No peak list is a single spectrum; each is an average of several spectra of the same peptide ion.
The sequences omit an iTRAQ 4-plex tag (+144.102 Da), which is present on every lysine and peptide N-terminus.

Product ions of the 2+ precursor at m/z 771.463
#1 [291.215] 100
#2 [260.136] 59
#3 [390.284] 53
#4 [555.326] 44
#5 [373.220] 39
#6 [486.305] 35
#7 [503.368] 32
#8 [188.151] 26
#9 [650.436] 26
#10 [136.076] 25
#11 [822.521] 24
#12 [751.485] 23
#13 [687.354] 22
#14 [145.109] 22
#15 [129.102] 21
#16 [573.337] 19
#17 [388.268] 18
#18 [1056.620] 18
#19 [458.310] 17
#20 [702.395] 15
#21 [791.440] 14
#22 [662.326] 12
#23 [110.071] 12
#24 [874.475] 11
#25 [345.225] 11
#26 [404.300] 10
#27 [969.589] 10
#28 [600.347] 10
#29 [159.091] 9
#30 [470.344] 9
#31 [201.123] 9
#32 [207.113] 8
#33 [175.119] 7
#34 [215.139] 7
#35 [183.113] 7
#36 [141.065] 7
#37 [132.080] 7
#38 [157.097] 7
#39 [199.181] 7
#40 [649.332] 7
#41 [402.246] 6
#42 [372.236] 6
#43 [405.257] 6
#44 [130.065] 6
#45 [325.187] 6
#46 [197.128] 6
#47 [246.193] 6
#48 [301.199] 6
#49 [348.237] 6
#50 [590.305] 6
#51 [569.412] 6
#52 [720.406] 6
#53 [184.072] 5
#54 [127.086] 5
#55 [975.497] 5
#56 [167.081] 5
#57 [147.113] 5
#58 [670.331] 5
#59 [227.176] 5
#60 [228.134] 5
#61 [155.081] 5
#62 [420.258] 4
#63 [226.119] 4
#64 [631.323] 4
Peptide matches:
1. DILSFATFLVK (99%)
Mods: only the fixed ones; Molecular formula: C69[13C]6H120N14[15N]2O18; Theoretical neutral mass: 1540.9109 Da; Bond coverage: 10 of 10
Peak annotations:
291.22	y1 +K
390.28	y2 +V
503.37	y3 +L
650.44	y4 +F
751.49	y5 +T
822.52	y6 +A
969.59	y7 +F
1056.62	y8 +S
260.14	b1 +D
373.22	b2 +I
486.31	b3 +L
573.34	b4 +S
720.41	b5 +F
791.44	b6 +A
555.33	b4-18
702.40	b5-18
874.48	b7-18
345.23	a2
458.31	a3
183.11	internal LS-18
199.18	internal IL-28
201.12	internal LS
227.18	internal IL
145.11	tag ion

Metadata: Biological source: Plasmodium falciparum. Fragmentation type: HCD.